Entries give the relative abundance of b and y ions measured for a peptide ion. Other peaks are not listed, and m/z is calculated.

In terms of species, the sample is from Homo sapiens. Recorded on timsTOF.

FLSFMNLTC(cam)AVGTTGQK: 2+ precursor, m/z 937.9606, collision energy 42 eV
-----
261.160	40 (b2)
332.193	21 (y3)
348.192	28 (b3)
433.241	47 (y4)
495.260	45 (b4)
534.288	54 (y5)
591.310	79 (y6)
626.301	37 (b5)
690.378	31 (y7)
740.344	23 (b6)
761.415	19 (y8)
853.428	37 (b7)
921.446	100 (y9)
954.475	20 (b8)
1022.494	36 (y10)
1114.506	25 (b9)
1135.578	20 (y11)
1249.620	39 (y12)
1284.612	36 (b11)
1380.661	18 (y13)
1527.729	38 (y14)
-----

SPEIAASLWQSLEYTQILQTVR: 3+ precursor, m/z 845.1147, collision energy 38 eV
-----
314.135	52 (b3)
375.235	71 (y3)
427.219	100 (b4)
503.294	84 (y4)
656.325	78 (b7)
682.383	69 (y11++)
729.462	66 (y6)
769.409	83 (b8)
857.520	53 (y7)
958.568	41 (y8)
1121.631	48 (y9)
1250.674	85 (y10)
-----

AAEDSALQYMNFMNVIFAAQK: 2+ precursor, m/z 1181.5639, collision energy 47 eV
-----
275.171	58 (y2)
346.208	34 (y3)
387.151	100 (b4)
417.246	58 (y4)
474.183	35 (b5)
545.220	94 (b6)
564.314	43 (y5)
658.304	27 (b7)
677.398	44 (y6)
776.466	30 (y7)
786.363	28 (b8)
890.509	36 (y8)
949.426	21 (b9)
1021.550	28 (y9)
1080.467	18 (b10)
1168.618	21 (y10)
1194.510	48 (b11)
1282.661	18 (y11)
1413.702	21 (y12)
1472.618	42 (b13)
1576.765	30 (y13)
-----

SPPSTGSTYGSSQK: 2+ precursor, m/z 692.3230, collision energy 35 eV
-----
282.145	24 (b3)
369.177	87 (b4)
449.235	49 (y4)
470.225	67 (b5)
506.257	27 (y5)
527.246	80 (b6)
669.320	100 (y6)
715.326	98 (b8)
770.368	23 (y7)
857.400	27 (y8)
914.421	45 (y9)
1015.469	23 (y10)
1022.443	37 (b11)
1102.501	42 (y11)
1199.554	39 (y12)
-----

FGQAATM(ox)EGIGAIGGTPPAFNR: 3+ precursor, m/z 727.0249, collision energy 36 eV
-----
333.156	16 (b3)
351.190	83 (y6++)
401.714	31 (y7++)
404.193	25 (b4)
436.230	23 (y3)
475.230	19 (b5)
507.267	25 (y4)
515.277	28 (y10++)
576.278	15 (b6)
604.320	25 (y5)
701.373	100 (y6)
723.313	22 (b7)
728.881	31 (y15++)
802.398	10 (y16++)
802.421	45 (y7)
852.356	8 (b8)
852.922	8 (y17++)
859.442	34 (y8)
909.377	15 (b9)
916.464	64 (y9)
1016.499	29 (y21++)
1022.461	26 (b10)
1029.548	23 (y10)
1079.483	30 (b11)
1100.585	25 (y11)
1150.520	50 (b12)
1157.606	18 (y12)
1263.604	16 (b13)
-----

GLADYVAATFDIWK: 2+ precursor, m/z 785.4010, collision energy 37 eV
-----
242.150	90 (b3)
333.192	34 (y2)
357.177	100 (b4)
446.276	48 (y3)
520.240	68 (b5)
561.303	50 (y4)
619.309	64 (b6)
690.346	68 (b7)
708.372	69 (y5)
761.383	50 (b8)
809.419	50 (y6)
862.430	29 (b9)
880.456	94 (y7)
951.493	30 (y8)
1009.499	42 (b10)
1050.562	42 (y9)
1213.625	18 (y10)
1237.610	33 (b12)
1328.652	27 (y11)
1399.689	18 (y12)
-----

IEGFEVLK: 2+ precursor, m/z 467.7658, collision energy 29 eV
-----
243.134	26 (b2)
260.197	21 (y2)
300.155	14 (b3)
359.265	17 (y3)
488.308	9 (y4)
576.266	22 (b5)
635.376	16 (y5)
675.335	15 (b6)
692.398	100 (y6)
821.440	76 (y7)
-----

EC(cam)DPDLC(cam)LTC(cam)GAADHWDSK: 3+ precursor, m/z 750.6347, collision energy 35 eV
-----
234.145	47 (y2)
349.172	37 (y3)
535.251	59 (y4)
573.735	85 (y10++)
624.259	46 (y11++)
760.816	100 (y13++)
817.359	77 (y14++)
923.398	28 (y16++)
929.411	37 (y8)
980.912	44 (y17++)
1008.880	41 (b17++)
1247.511	37 (y11)
-----

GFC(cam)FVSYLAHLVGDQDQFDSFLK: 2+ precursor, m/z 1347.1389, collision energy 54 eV
-----
494.297	51 (y4)
512.196	100 (b4)
884.451	65 (y7)
1045.481	50 (b9)
1182.540	23 (b10)
1299.585	36 (y11)
1394.693	37 (b12)
-----

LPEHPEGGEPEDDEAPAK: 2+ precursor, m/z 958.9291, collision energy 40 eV
-----
315.203	100 (y3)
477.246	83 (b4)
703.341	72 (b6)
1157.496	77 (y11)
1343.560	42 (y13)
1440.613	59 (y14)
-----

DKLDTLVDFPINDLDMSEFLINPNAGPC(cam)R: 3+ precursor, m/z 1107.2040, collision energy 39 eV
-----
357.213	100 (b3)
432.202	30 (y3)
489.224	44 (y4)
771.357	88 (y7)
785.440	38 (b7)
885.400	29 (y8)
998.484	24 (y9)
1047.536	35 (b9)
1111.568	30 (y10)
1137.038	51 (y20++)
1161.564	47 (b20++)
1210.572	41 (y21++)
1218.106	39 (b21++)
1258.636	46 (y11)
1275.128	58 (b22++)
1317.620	17 (y23++)
1416.194	40 (b25++)
1444.705	58 (b26++)
-----

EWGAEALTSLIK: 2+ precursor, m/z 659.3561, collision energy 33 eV
-----
316.129	50 (b2)
373.281	47 (y3)
460.313	34 (y4)
561.361	67 (y5)
573.230	45 (b5)
644.267	19 (b6)
674.445	47 (y6)
745.482	37 (y7)
874.524	43 (y8)
945.562	34 (y9)
1002.583	100 (y10)
1171.599	23 (b11)
-----